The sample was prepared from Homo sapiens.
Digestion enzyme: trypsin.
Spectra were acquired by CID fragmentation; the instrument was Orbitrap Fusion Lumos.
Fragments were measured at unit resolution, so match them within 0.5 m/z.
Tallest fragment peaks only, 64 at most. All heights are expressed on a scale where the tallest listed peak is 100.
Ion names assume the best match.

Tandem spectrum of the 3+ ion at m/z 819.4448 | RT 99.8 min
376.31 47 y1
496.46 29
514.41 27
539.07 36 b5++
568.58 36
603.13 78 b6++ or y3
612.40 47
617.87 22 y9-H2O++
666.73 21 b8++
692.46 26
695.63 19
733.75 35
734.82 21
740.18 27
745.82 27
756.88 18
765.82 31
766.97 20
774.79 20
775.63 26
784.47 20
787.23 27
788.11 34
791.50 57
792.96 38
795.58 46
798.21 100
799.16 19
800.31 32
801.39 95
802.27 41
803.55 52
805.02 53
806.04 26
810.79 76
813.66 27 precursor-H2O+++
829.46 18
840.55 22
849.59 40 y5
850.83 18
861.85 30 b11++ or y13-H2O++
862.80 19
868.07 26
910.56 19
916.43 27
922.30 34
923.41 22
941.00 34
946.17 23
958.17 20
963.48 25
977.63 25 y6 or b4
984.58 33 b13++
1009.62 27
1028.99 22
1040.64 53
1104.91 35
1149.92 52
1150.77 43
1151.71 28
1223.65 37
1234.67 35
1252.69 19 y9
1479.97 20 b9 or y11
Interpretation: (+229.16)-K(+229.16)ETC(+57.02)VQAGFQDMNIK(+229.16) - high
Monoisotopic mass: 2455.3172 Da | Intensity explained: 18% | Backbone bonds with an ion: 6 of 14 | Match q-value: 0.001 | Taxon: Homo sapiens | Precursor neutral mass: 2455.313 Da